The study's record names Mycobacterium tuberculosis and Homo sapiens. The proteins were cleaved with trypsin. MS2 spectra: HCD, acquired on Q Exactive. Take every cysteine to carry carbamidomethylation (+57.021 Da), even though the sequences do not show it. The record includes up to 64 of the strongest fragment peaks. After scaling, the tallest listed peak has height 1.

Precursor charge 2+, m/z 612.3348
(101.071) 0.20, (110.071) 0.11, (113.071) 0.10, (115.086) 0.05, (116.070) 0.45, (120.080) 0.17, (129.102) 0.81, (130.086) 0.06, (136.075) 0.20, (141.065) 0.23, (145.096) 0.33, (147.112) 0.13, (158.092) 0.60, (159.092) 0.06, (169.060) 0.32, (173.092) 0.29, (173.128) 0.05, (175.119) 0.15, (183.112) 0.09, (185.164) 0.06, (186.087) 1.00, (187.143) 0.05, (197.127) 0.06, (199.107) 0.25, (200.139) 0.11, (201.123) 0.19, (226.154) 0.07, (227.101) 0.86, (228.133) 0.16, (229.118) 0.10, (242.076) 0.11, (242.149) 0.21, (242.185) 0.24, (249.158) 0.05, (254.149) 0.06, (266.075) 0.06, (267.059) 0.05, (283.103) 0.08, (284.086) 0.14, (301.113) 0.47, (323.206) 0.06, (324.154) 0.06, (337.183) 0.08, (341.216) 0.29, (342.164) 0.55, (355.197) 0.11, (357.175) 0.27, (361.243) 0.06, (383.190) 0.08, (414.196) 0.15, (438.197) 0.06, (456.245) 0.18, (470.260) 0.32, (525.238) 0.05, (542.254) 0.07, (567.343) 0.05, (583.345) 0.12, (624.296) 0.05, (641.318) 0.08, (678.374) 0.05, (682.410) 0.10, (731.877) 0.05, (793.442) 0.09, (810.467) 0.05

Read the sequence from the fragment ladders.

In neutral form, the 2+ precursor at m/z 612.3348 has a mass of 1222.655 Da.

For the y series, read from the C-terminus and start from water plus a proton (19.018):
y1 116.070: +97.052 = P
y3 342.164: +226.094 = tentatively E + P, order unknown
y4 470.260: +128.096 = K
y5 583.345: +113.085 = L/I
y6 682.410: +99.065 = V
y7 810.467: +128.057 = Q
The whole peptide (MH+) lies 413.20 above the last y ion, matching residues left unassigned

b ions read from the N-terminal end; the starting point is a proton (1.007):
b2 186.087: +185.080 = tentatively A + N, or G + Q, order unknown
b3 301.113: +115.026 = D
b4 414.196: +113.083 = L/I
b5 542.254: +128.058 = Q
b6 641.318: +99.064 = V

Result: <gap 185.080>DLQVLK<gap 226.094>P, incomplete where a mass is shown. Mass does not tell L from I, so L stands for either.

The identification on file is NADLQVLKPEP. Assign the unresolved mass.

- NA: calculated 185.080, observed 185.080
- PE: calculated 226.095, observed 226.094
The whole peptide comes to 1222.656 Da, against 1222.655 measured.

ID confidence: 99%
Assigned peaks: 101.071 = immonium Q | 116.070 = y1 | 158.092 = a2 | 169.060 = b2-NH3 | 186.087 = b2 | 200.139 = internal QV-CO | 201.123 = internal DL-CO | 226.154 = internal KP | 227.101 = y2-H2O | 228.133 = internal QV | 229.118 = internal DL | 242.149 = internal LQ | 242.185 = internal LK | 283.103 = b3-H2O | 284.086 = b3-NH3 | 301.113 = b3 | 324.154 = y3-H2O | 337.183 = internal KPE-H2O | 341.216 = internal LQV | 342.164 = y3 | 355.197 = internal KPE | 357.175 = internal DLQ | 414.196 = b4 | 456.245 = internal DLQV | 470.260 = y4 | 542.254 = b5 | 583.345 = y5 | 624.296 = b6-NH3 | 641.318 = b6 | 682.410 = y6 | 793.442 = y7-NH3 | 810.467 = y7